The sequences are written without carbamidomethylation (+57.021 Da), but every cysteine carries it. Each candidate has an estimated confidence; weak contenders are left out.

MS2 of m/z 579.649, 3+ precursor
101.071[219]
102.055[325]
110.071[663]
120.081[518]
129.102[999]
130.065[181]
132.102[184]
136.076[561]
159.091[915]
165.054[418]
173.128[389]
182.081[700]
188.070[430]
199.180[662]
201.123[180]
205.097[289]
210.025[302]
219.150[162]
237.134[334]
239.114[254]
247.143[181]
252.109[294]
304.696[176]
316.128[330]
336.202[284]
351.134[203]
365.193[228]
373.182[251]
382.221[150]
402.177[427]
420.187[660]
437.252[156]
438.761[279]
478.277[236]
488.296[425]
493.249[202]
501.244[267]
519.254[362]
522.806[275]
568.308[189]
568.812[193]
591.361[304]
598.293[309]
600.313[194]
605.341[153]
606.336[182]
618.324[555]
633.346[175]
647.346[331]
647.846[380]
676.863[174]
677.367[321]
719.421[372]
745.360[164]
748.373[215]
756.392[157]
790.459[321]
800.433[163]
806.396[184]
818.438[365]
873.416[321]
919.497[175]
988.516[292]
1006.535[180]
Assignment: LINHLQAESIVVHTY (prob. 99%)
Mods: none | Chemical formula: C79H125N21O23 | Calculated monoisotopic mass: 1735.9257 Da | Intensity explained: 43% | From protein: Exportin-2 (CSE1L, P55060) | Protein's organism: Homo sapiens | Observed mass: 1735.925 Da | Residues the ladder does not order: L1-H4, H13-T14
Ion assignments: 182.081 is y1+ +Y, 420.187 is y3+ +HT, 519.254 is y4+ +V, 618.324 is y5+ +V, 818.438 is y7+ +SI, 478.277 is b4+, 591.361 is b5+ +L, 719.421 is b6+ +Q, 790.459 is b7+ +A, 919.497 is b8+ +E, 1006.535 is b9+ +S, 402.177 is y3-H2O+, 501.244 is y4-H2O+, 600.313 is y5-H2O+, 800.433 is y7-H2O+, 988.516 is b9-H2O+, 199.180 is a2+, 336.202 is internal VVH, 365.193 is internal INH, 437.252 is internal VVHT, 493.249 is internal NHLQ, 101.071 is immonium Q, 102.055 is immonium E, 110.071 is immonium H, 136.076 is immonium Y
Likely also present: TRDPQFQKLQQWY (3+, m/z 579.96): 373.182 is b3+, 598.293 is b5+, 745.360 is b6+, 873.416 is b7+

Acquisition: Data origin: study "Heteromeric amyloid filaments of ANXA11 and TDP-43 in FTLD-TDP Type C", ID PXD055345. Sampled organism(s): Homo sapiens. Conditions of this sample: material: prefrontal cortex, sarkosyl-insoluble filament extract; clinical group: FTLD-TDP type C; extract: sarkosyl-insoluble, chymotrypsin digest; fraction: 1. Proteins were proteolysed with chymotrypsin. Which instrument and fragmentation? Q Exactive Plus and HCD.